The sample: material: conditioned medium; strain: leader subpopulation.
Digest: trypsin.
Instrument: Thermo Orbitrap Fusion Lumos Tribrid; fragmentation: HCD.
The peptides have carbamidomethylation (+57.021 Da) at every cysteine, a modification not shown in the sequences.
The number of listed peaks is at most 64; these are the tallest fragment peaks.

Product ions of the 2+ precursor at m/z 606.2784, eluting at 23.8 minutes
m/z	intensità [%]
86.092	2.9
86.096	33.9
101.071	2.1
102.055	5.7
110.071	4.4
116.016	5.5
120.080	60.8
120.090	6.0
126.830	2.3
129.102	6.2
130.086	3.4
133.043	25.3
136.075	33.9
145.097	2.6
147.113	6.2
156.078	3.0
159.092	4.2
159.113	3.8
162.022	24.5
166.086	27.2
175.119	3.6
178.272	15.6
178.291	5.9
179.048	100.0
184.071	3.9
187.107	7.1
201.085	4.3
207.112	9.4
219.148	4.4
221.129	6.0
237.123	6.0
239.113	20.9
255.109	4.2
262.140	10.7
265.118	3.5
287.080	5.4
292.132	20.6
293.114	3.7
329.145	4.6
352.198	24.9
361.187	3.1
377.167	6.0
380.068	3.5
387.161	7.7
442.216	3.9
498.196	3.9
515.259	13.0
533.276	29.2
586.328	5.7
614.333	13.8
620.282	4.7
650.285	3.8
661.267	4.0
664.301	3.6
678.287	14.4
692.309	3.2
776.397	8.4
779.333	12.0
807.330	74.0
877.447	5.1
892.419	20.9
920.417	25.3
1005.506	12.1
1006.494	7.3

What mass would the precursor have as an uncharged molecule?
The m/z less the proton mass (1.00728), all multiplied by 2, is 1210.542 Da.

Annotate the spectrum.
166.086 is y1 | 237.123 is y2 | 239.113 is b2 | 352.198 is b3 | 515.259 is b4 | 614.333 is b5 | 86.096 is immonium L/I | 110.071 is immonium H | 120.080 is immonium F | 133.043 is immonium C(cam) | 136.075 is immonium Y

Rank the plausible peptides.
THLYVCGSGAF
Posterior probability: 0.99

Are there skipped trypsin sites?
Count: 0.

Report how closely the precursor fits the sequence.
m/z (calc) = 606.2793; error = -1.5 ppm.